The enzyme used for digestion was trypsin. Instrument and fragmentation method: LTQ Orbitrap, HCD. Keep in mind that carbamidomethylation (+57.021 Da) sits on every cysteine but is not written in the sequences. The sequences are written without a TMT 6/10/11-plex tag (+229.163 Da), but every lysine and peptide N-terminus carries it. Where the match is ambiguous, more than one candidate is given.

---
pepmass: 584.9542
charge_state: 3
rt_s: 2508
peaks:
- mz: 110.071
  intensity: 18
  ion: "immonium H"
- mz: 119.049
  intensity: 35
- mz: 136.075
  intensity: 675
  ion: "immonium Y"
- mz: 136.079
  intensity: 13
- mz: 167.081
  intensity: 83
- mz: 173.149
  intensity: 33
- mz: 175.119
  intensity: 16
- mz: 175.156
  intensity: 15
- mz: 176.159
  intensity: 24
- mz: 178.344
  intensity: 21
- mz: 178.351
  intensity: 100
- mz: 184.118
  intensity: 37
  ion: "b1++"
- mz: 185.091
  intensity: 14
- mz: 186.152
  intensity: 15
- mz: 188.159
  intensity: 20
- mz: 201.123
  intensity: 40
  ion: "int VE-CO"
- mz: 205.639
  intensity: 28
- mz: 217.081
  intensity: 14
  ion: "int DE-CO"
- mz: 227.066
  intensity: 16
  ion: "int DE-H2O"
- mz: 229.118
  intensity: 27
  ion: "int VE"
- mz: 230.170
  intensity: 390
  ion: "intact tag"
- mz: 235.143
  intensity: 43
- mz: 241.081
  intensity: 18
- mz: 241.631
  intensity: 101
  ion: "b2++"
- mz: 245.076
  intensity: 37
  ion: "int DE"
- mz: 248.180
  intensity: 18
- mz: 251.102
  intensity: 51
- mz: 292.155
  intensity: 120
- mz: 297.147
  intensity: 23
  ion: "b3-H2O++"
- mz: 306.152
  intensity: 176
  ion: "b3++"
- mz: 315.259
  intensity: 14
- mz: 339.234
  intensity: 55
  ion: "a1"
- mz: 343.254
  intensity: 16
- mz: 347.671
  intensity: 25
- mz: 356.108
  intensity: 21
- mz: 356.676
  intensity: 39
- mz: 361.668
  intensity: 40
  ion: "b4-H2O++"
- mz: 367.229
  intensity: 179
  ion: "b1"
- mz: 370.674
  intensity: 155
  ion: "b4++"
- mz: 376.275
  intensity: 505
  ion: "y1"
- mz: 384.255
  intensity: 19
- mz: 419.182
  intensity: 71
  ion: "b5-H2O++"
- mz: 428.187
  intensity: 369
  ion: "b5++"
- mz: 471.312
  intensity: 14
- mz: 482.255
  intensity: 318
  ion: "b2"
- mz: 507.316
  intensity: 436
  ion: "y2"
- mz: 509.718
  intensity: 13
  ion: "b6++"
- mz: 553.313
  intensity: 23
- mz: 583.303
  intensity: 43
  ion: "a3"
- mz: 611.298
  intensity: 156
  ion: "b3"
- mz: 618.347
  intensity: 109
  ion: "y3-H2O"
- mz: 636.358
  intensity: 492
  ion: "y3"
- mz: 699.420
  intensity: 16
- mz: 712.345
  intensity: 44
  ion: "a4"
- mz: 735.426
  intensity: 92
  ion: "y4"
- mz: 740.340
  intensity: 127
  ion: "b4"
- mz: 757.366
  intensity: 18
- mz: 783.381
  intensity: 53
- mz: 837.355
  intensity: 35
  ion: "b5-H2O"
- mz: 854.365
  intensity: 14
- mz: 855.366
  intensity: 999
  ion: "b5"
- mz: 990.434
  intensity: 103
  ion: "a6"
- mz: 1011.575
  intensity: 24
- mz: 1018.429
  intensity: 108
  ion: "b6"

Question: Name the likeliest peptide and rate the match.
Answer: HDEEDYVEMK (high)

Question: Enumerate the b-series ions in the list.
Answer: b1, b2, b3, b4, b5 and b6.

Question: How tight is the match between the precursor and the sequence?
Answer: theoretical_mz=584.9553; error=-2.0 ppm.

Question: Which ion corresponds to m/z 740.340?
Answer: The ion observed at m/z 740.340 is b4. It represents the first 4 residues (HDEE), charge 1+.